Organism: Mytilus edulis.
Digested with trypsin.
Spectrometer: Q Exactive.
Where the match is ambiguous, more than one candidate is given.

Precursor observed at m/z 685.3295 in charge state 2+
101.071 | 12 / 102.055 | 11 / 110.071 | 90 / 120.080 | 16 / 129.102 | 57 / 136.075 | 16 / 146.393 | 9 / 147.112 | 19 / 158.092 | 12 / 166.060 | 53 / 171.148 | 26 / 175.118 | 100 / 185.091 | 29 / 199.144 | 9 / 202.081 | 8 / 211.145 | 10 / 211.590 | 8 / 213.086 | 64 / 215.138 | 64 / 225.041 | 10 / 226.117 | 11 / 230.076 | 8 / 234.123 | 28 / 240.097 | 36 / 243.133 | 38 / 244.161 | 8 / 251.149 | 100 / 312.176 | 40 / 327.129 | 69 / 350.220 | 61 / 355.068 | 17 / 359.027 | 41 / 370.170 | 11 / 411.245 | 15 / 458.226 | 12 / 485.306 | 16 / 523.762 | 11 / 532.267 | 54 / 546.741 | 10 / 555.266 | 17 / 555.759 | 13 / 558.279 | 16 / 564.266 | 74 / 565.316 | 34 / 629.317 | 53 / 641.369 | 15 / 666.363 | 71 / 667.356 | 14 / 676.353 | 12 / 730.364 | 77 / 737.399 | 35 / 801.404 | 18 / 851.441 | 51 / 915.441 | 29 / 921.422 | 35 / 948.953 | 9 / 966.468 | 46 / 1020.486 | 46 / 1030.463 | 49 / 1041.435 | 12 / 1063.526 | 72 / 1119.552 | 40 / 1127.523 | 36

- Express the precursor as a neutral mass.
  Take the m/z, subtract 1.00728, multiply what remains by 2, and you get 1368.644 Da.

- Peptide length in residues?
  12 residues in total.

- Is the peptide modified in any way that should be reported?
  Yes. To report: oxidation on M9.

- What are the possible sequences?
  LEPDNATAM[Oxidation]VHR (confidence 99%)

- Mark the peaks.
  imm(E) at 102.055, imm(H) at 110.071, y1-NH3 at 158.092, y1 at 175.118, a2 at 215.138, b2 at 243.133, y2 at 312.176, PDN internal at 327.129, y3 at 411.245, y8²⁺ at 458.226, y10-CH4SO²⁺ at 532.267, y10-H2O²⁺ at 555.266, y4 at 558.279, y10²⁺ at 564.266, y5-CH4SO at 565.316, y5 at 629.317, y6-CH4SO at 666.363, y6 at 730.364, y7-CH4SO at 737.399, y7 at 801.404, y8-CH4SO at 851.441, y8 at 915.441, y9-CH4SO at 966.468, y9 at 1030.463, y10-CH4SO at 1063.526, y10 at 1127.523

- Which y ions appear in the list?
  y1, y2, y3, y4, y5, y6, y7, y8, y9 and y10.

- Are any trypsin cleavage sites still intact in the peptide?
  The peptide contains none.

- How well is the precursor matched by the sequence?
  Theoretical m/z = 685.3301, thus error = -0.8 ppm.

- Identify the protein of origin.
  TOM70 (MEDL_47687, A0A8S3U2T2), residues 306 to 317.